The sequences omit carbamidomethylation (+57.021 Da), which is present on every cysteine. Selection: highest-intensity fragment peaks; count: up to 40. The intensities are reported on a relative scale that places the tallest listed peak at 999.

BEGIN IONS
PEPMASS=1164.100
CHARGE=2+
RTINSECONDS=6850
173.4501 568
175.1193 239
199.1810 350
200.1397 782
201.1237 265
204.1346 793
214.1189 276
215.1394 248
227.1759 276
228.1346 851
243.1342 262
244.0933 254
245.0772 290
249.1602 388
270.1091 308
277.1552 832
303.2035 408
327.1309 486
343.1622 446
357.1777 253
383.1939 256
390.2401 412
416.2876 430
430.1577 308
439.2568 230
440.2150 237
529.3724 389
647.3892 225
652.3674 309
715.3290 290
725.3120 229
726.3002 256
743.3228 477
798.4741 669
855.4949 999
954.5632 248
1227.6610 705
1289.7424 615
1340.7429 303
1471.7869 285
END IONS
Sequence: NLDEN[Deamidated]GVIMIGSEVGPGDILVGK
ID confidence: strong
Modified residues: deamidation on N5; Formula: C100H167N25O36S; Theoretical neutral mass: 2326.1726 Da; Bonds covered: 13 of 22; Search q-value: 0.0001; Protein match: DNA-directed RNA polymerase subunit beta (rpoB, Q8RHI6); Protein's organism: Fusobacterium nucleatum; Observed mass: 2326.185 Da; Residues the ladder does not order: N1-L2, E4-V7, G11-E13, P16-D18, G22-K23
Identified fragments:
internal IL-CO	199.1810
a2	200.1397
y2	204.1346
internal IL	227.1759
b2	228.1346
internal DE	245.0772
internal PGD	270.1091
y3	303.2035
internal GPGD	327.1309
b3	343.1622
internal EVGP	383.1939
y4	416.2876
y5	529.3724
a7	715.3290
b7-H2O	725.3120
b7-NH3	726.3002
b7	743.3228
y8	798.4741
y9	855.4949
y10	954.5632
y13	1227.6610
y14	1340.7429
y15	1471.7869

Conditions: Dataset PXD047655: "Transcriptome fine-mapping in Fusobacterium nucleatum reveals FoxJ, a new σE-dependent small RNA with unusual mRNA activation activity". This sample is of Fusobacterium nucleatum subsp. nucleatum ATCC 23726 origin. Recorded for this sample: strain: ATCC 23726; material: cells; genome: NZ_CP028109.1. The peptides result from digestion with trypsin. Acquisition: HCD on Orbitrap Fusion.